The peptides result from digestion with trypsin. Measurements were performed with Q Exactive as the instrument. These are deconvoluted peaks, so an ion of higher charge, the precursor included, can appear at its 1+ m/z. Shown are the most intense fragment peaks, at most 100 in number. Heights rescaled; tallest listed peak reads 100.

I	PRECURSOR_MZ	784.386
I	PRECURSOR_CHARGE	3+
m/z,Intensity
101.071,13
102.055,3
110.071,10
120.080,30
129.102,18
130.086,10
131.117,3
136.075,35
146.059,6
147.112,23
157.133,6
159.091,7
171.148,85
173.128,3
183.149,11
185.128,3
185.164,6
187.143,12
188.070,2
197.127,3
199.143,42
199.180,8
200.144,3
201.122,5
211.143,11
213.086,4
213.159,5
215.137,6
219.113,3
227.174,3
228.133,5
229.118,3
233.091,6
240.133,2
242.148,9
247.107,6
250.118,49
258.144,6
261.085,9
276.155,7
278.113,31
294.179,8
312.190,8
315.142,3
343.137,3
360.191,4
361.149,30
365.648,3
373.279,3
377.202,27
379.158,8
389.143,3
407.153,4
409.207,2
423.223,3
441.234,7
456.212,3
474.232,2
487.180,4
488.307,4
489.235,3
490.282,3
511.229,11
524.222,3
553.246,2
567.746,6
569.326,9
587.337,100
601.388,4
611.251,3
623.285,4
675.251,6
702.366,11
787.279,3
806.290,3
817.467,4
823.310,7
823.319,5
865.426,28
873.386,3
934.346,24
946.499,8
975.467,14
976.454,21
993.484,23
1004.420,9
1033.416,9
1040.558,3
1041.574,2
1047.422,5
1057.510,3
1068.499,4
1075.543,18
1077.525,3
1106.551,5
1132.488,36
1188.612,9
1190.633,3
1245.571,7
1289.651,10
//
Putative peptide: VVFENHM[Oxidation]MQLIQYDPLTEK (0.90); or VVFENHMM[Oxidation]QLIQYDPLTEK (0.05)
Modifications: oxidation on M7; Chemical formula: C105H163N25O32S2; Theoretical neutral mass: 2350.1337 Da; Share of listed intensity explained: 63%; Bonds covered: 13 of 18; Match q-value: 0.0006; Neutral mass: 2350.136 Da; Order not shown by the fragments: F3-M7
Fragment matches, assuming the first:
101.07,imm(Q)
102.06,imm(E)
110.07,imm(H)
120.08,imm(F)
129.10,y1-H2O
130.09,y1-NH3
136.08,imm(Y)
147.11,y1
171.15,a2
183.15,internal PL-CO
187.14,internal LT-CO
197.13,internal LT-H2O
199.14,b2
199.18,internal LI-CO
200.14,b2 isotope
211.14,internal PL
213.09,internal DP
215.14,internal LT
227.17,internal LI
242.15,internal QL
258.14,y2-H2O
276.16,y2
294.18,internal PLT-H2O
312.19,internal PLT
377.20,y3
407.15,internal QYD
441.23,internal PLTE
489.24,internal YDPL
490.28,y4
569.33,y5-H2O
587.34,y5
623.29,b10^2+
702.37,y6
865.43,y7
873.39,b7
975.47,y8-H2O
976.45,y8-NH3
993.48,y8
1004.42,b8
1068.50,y17-NH3^2+
1132.49,b9
1245.57,b10